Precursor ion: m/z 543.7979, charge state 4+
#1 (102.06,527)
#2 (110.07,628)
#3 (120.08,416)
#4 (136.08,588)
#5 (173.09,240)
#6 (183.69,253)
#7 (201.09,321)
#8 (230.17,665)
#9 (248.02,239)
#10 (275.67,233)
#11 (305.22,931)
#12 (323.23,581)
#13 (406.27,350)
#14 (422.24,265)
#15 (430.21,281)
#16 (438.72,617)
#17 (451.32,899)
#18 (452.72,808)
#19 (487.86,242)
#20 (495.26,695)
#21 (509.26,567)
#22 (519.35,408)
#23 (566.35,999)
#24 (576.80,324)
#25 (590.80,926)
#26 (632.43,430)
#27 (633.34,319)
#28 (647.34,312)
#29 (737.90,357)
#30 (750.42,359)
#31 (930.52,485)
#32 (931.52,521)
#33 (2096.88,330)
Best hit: (+304.21)-C(+57.02)SASGHLYILAEDK(+304.21)
Confidence: strong
Alternative assignments: none found
Mods: a TMTpro tag on the N-terminus, carbamidomethylation on C1 and a TMTpro tag on K14
Theoretical neutral mass: 2171.1542 Da
Mass error: +3.8 ppm
Share of listed intensity explained: 45%
Cleavages seen: 6 of 13
Protein: Isoleucine--tRNA ligase, mitochondrial (Iars2, Q8BIJ6)
Position in protein: 323-336
Observed mass: 2171.162 Da
Order taken from the database: C1-H6, L10-E12
Identified fragments: y(2) (566.35) | intact tag (305.22) | b(8)++ (590.80) | y(1) (451.32) | b(6)++ (452.72) | imm H (110.07) | imm Y (136.08) | b(7)++ (509.26) | imm E (102.06) | b(9)++ (647.34)

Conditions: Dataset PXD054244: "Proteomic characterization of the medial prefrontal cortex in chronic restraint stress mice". Sample origin: Mus musculus. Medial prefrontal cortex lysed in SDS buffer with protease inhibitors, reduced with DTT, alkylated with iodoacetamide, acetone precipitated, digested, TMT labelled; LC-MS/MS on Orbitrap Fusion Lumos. The proteins were cleaved with trypsin. Instrument of acquisition: Orbitrap Fusion Lumos.